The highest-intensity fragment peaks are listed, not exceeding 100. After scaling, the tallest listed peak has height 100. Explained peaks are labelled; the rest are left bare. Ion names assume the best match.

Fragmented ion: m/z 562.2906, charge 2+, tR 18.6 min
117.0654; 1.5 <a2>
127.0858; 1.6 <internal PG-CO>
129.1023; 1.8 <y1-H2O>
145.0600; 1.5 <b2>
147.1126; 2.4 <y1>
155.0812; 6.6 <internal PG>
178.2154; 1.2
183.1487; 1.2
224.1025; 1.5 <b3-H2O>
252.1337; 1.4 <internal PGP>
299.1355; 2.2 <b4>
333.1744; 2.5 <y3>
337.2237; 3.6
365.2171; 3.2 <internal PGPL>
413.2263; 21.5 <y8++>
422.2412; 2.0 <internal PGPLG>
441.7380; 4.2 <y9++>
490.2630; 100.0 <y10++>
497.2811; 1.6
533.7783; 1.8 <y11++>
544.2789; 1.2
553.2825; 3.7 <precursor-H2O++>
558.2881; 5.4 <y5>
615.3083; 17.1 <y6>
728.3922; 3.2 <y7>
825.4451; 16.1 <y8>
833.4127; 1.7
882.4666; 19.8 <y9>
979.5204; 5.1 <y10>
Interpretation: GSPGPLGPQGEK
Est. probability: 99%
Cleavages seen: 9 of 11

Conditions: Experimental condition: run type: standard; material: synthetic tryptic peptide pool. The mass spectrometer used was Orbitrap Fusion ETD, with HCD as the fragmentation method. These are synthetic peptides, not a digest.